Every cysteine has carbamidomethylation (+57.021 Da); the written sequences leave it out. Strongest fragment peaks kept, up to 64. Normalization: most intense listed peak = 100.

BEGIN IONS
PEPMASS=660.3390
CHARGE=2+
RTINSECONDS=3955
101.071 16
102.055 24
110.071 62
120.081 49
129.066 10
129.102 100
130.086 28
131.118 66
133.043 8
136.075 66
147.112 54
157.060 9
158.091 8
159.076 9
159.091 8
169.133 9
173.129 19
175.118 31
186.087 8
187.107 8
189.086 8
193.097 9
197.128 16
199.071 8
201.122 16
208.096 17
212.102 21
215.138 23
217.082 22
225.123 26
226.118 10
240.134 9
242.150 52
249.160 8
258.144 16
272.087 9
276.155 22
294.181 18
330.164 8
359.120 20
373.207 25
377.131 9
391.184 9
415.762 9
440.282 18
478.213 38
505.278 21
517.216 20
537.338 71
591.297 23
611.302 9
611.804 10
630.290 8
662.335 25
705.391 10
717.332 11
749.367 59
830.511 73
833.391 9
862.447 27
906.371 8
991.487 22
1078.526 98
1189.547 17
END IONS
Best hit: LQSEISALSDEK 99%
Mods: none
Chemical formula: C55H94N14O23
Theoretical neutral mass: 1318.6616 Da
Matched intensity: 43%
Backbone bonds with an ion: 10 of 11
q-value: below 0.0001
Protein match: PH domain-containing protein (MEDL_31918, A0A8S3SN12)
Residues: 179-190
Organism: Mytilus edulis
Observed mass: 1318.663 Da
Peak identities:
- y1, 147.112
- y2, 276.155
- y3, 391.184
- y4, 478.213
- y5, 591.297
- y6, 662.335
- y7, 749.367
- y8, 862.447
- y9, 991.487
- y10, 1078.526
- b2, 242.150
- y1-H2O, 129.102
- y1-NH3, 130.086
- y2-H2O, 258.144
- y11-NH3, 1189.547
- b2-NH3, 225.123
- internal SEI, 330.164
- immonium Q, 101.071
- immonium E, 102.055

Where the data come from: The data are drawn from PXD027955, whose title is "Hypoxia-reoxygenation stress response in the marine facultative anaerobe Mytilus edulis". Origin (species): Mytilus edulis. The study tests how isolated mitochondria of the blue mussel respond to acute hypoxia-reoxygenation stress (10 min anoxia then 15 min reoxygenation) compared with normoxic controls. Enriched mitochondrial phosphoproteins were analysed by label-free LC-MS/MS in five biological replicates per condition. Digestion enzyme: trypsin. Note that the instrument was Q Exactive.